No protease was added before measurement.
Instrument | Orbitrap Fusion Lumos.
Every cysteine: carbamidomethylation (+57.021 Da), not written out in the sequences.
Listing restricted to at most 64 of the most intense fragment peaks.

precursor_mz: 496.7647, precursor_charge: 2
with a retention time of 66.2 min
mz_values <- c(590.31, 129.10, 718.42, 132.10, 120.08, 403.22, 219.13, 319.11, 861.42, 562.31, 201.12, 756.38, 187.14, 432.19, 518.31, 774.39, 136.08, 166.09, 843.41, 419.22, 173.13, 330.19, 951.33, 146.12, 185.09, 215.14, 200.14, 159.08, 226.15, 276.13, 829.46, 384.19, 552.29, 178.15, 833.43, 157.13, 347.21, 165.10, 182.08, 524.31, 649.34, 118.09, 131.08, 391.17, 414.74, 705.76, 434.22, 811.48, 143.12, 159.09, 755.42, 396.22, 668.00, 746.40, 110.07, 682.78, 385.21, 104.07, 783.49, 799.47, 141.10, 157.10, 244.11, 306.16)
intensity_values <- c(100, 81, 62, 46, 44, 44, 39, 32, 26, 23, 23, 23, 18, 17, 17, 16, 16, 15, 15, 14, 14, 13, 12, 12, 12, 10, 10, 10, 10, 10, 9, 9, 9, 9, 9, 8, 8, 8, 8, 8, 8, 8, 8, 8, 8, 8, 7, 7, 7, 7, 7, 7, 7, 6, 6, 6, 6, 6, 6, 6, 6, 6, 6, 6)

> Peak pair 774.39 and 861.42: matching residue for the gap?
The residue matching the gap of 87.03 is serine (S), residue mass 87.03.

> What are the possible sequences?
KAFGWPSSL
Confidence: almost certain
Runners-up: none

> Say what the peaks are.
imm. F (120.08), y1 (132.10), int. PS-CO (157.10), imm. W (159.09), int. PS (185.09), b2 (200.14), y2-H2O (201.12), y2 (219.13), int. GW (244.11), int. AFG (276.13), y3 (306.16), b3 (347.21), y4-H2O (385.21), int. FGW (391.17), y4 (403.22), a5 (562.31), b5 (590.31), a7 (746.40), b7-H2O (756.38), b7 (774.39), a8 (833.43), b8-H2O (843.41), b8 (861.42)

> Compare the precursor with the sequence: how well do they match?
The m/z should be 496.7636 in theory, so the error is +2.1 ppm.

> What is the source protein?
Zinc finger protein 556 (ZNF556, Q9HAH1, Homo sapiens), residues 322 to 330.

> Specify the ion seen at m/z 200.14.
m/z 200.14 is assigned as b2, that is, the first 2 residues (KA), charge 1+.

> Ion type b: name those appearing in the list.
b2, b3, b5, b7 and b8.